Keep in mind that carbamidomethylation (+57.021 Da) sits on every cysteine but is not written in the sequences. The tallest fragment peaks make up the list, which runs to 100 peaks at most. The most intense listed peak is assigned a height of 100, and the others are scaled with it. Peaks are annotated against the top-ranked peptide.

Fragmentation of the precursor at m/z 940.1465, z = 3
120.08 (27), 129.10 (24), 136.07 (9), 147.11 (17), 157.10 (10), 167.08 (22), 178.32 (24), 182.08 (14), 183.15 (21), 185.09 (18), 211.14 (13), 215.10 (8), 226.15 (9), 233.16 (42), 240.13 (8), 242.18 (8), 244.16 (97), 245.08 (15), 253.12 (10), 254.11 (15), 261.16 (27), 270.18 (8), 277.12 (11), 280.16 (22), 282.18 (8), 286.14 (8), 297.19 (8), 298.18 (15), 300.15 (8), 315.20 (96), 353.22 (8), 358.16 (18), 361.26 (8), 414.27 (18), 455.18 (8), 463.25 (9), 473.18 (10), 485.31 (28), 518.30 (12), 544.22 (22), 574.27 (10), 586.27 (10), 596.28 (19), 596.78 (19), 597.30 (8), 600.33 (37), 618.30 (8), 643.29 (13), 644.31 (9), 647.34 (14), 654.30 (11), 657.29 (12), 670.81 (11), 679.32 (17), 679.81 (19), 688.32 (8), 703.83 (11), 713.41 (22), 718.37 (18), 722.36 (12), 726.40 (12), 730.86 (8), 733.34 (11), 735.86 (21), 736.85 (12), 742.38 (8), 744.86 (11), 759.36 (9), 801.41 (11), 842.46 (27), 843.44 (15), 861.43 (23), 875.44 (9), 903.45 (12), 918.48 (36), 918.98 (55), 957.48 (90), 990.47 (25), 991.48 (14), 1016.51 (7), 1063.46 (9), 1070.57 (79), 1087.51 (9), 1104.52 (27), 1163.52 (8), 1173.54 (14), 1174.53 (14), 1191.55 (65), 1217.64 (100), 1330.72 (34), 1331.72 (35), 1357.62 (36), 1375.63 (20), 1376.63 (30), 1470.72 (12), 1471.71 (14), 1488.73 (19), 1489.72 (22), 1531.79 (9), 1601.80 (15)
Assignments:
y1: 147.11
y2: 244.16
y3: 315.20
y4: 414.27
y5: 485.31
y6: 600.33
y7: 713.41
y8: 842.46
y9: 957.48
y10: 1070.57
y11: 1217.64
y12: 1330.72
b2: 242.18
b4: 518.30
b5: 647.34
b6: 718.37
b7: 861.43
b8: 990.47
b9: 1104.52
b10: 1191.55
b10^2+: 596.28
b12: 1375.63
b12^2+: 688.32
b13: 1488.73
b13^2+: 744.86
b14: 1601.80
b14^2+: 801.41
y1-H2O: 129.10
y2-H2O: 226.15
y3-H2O: 297.19
y3-NH3: 298.18
b10-H2O: 1173.54
b10-NH3: 1174.53
b12-H2O: 1357.62
b12-H2O^2+: 679.32
b13-H2O: 1470.72
b13-H2O^2+: 735.86
a3: 361.26
internal SP-CO: 157.10
internal SP-H2O: 167.08
internal SP: 185.09
internal AE(me): 215.10
internal IF-CO: 233.16
internal DE: 245.08
internal IF: 261.16
internal FE: 277.12
internal DAV: 286.14
internal IDA: 300.15
internal IDE: 358.16
internal EEAE(me): 473.18
imm F: 120.08
b10^2+ 13C: 596.78
b12-H2O^2+ 13C: 679.81
y12 13C: 1331.72
b12 13C: 1376.63
b13-H2O 13C: 1471.71
Suggested sequence: KIFEEAE(me)ENSPSIIFIDEIDAVAPK
Assignment confidence: 85%
Next best: none close
PTMs: methylation on E7
Matched intensity: 72%
Bond coverage: 21 of 24
Order taken from the database: K1-I2, F3-E4, P11-S12

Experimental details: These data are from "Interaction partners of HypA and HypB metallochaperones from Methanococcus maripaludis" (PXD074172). Material from Methanococcus maripaludis was analysed. Recorded for this sample: material: Strep-Tactin affinity-purified protein complexes. Digestion of the proteins employed trypsin. Instrument of acquisition: Orbitrap Fusion Lumos.